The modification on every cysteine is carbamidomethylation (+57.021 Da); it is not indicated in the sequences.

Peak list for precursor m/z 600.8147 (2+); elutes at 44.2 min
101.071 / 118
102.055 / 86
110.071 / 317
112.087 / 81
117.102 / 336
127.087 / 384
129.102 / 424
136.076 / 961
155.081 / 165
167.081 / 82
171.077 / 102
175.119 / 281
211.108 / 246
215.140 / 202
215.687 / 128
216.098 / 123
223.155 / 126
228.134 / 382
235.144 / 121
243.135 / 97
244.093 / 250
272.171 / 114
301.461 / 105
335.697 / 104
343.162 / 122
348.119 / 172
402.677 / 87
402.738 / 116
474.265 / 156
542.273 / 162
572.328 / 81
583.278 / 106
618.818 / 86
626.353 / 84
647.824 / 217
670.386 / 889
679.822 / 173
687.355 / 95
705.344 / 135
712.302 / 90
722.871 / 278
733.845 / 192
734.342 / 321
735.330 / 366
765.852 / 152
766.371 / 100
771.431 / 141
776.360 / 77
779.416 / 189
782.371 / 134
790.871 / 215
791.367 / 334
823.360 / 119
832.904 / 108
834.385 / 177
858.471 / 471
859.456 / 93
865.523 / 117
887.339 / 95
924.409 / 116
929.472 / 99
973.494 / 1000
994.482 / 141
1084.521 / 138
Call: VQDSTPVTTPR
Match confidence: 99%
Molecular formula: C50H85N15O19 | Cleavages seen: 7 of 10 | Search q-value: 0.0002 | Observed mass: 1199.615 Da | Residues whose order the peaks leave open: V1-Q2, P6-V7
Ion assignments:
101.071 / 118 <imm. Q>
102.055 / 86 <unknown>
110.071 / 317 <unknown>
112.087 / 81 <imm. R-17>
117.102 / 336 <unknown>
127.087 / 384 <unknown>
129.102 / 424 <unknown>
136.076 / 961 <unknown>
155.081 / 165 <unknown>
167.081 / 82 <unknown>
171.077 / 102 <unknown>
175.119 / 281 <y1>
211.108 / 246 <b2-17>
215.140 / 202 <unknown>
215.687 / 128 <unknown>
216.098 / 123 <unknown>
223.155 / 126 <unknown>
228.134 / 382 <b2>
235.144 / 121 <unknown>
243.135 / 97 <unknown>
244.093 / 250 <unknown>
272.171 / 114 <y2>
301.461 / 105 <unknown>
335.697 / 104 <y6^2+>
343.162 / 122 <b3>
348.119 / 172 <unknown>
402.677 / 87 <unknown>
402.738 / 116 <unknown>
474.265 / 156 <y4>
542.273 / 162 <y10-18^2+>
572.328 / 81 <unknown>
583.278 / 106 <unknown>
618.818 / 86 <unknown>
626.353 / 84 <unknown>
647.824 / 217 <unknown>
670.386 / 889 <y6>
679.822 / 173 <unknown>
687.355 / 95 <unknown>
705.344 / 135 <unknown>
712.302 / 90 <unknown>
722.871 / 278 <unknown>
733.845 / 192 <unknown>
734.342 / 321 <unknown>
735.330 / 366 <unknown>
765.852 / 152 <unknown>
766.371 / 100 <unknown>
771.431 / 141 <y7>
776.360 / 77 <unknown>
779.416 / 189 <unknown>
782.371 / 134 <unknown>
790.871 / 215 <unknown>
791.367 / 334 <unknown>
823.360 / 119 <unknown>
832.904 / 108 <unknown>
834.385 / 177 <unknown>
858.471 / 471 <y8>
859.456 / 93 <unknown>
865.523 / 117 <unknown>
887.339 / 95 <unknown>
924.409 / 116 <unknown>
929.472 / 99 <unknown>
973.494 / 1000 <y9>
994.482 / 141 <unknown>
1084.521 / 138 <y10-17>

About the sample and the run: The sample was taken from Sus scrofa domesticus. The peptides come from proteins digested with trypsin. Acquired on Q Exactive HF with HCD.